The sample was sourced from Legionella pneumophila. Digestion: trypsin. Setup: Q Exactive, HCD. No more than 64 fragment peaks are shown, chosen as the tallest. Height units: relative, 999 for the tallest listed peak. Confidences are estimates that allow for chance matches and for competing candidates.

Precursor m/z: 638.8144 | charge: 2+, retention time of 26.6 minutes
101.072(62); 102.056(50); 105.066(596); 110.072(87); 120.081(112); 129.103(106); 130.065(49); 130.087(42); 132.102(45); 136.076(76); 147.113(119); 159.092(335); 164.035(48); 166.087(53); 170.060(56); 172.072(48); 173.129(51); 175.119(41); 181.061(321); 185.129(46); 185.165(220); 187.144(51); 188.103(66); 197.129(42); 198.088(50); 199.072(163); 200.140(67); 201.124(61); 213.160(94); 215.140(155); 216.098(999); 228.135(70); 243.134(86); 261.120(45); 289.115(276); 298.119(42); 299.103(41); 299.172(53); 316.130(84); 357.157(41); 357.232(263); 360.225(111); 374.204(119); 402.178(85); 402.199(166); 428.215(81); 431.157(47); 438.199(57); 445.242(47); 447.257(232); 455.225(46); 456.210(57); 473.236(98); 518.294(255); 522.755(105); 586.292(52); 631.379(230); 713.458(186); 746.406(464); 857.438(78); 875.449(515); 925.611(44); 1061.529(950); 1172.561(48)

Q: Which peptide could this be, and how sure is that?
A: SQWQ[Deamidated]DLASGGVK
Match confidence: 99%
Competing matches: none found

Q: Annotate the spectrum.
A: Imm-Q at 101.07, y1-H2O at 129.10, y1-NH3 at 130.09, y1 at 147.11, Imm-W at 159.09, internal LA at 185.13, a2 at 188.10, b2-H2O at 198.09, b2-NH3 at 199.07, b2 at 216.10, internal WQ[Deamidated] at 316.13, y4 at 360.23, b3 at 402.18, internal WQ[Deamidated]D at 431.16, y5 at 447.26, y6 at 518.29, y10-NH3++ at 522.76, y11-H2O++ at 586.29, y7 at 631.38, y8 at 746.41, y9-H2O at 857.44, y9 at 875.45, y10 at 1061.53, y11-NH3 at 1172.56

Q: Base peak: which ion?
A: For m/z 216.098, the assignment is b2: the first 2 residues (SQ), charge 1+.

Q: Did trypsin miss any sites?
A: None present.

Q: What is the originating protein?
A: Cytochrome C (C3928_15345, A0A2S6EUE1), residues 439 to 450 (other genes whose proteins hold it: 5).

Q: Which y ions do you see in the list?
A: y1, y4, y5, y6, y7, y8, y9 and y10.